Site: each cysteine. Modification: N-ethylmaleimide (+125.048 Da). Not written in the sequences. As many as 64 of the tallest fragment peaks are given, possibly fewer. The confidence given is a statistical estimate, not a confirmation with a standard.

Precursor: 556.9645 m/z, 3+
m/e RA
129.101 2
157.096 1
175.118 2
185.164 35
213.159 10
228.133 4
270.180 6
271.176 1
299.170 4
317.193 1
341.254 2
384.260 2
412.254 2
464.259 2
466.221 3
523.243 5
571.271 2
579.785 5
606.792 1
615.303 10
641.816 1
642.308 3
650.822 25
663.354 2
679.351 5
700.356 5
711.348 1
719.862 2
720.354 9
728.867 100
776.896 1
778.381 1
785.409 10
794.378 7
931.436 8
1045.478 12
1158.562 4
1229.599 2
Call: VIGVAALNHDSQFAAR (confident, 99%)
PTMs: none
Error: -1.6 ppm
Backbone bonds with an ion: 13 of 15
Precursor neutral mass: 1667.872 Da
Residues the ladder does not order: S11-Q12
Peak annotations: int. GV-CO = 129.10; int. GV = 157.10; y1 = 175.12; a2 = 185.16; b2 = 213.16; int. LN = 228.13; b3 = 270.18; int. ALN = 299.17; y3 = 317.19; y4 = 464.26; y8²⁺ = 466.22; y9²⁺ = 523.24; y10-NH3²⁺ = 571.27; y10²⁺ = 579.79; y11-NH3²⁺ = 606.79; y11²⁺ = 615.30; y12-H2O²⁺ = 641.82; y12-NH3²⁺ = 642.31; y12²⁺ = 650.82; y6 = 679.35; y13²⁺ = 700.36; y14-H2O²⁺ = 719.86; y14-NH3²⁺ = 720.35; y14²⁺ = 728.87; y15-NH3²⁺ = 776.90; y15²⁺ = 785.41; y7 = 794.38; y8 = 931.44; y9 = 1045.48; y10 = 1158.56; y11 = 1229.60

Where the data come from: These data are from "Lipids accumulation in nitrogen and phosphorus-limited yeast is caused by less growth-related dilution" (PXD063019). The study covers Yarrowia lipolytica and Rhodotorula toruloides. Sample details: strain: IFO0880; material: cells; method: label-free data-dependent acquisition, Orbitrap Fusion Lumos. Digest: trypsin. Acquired with HCD fragmentation.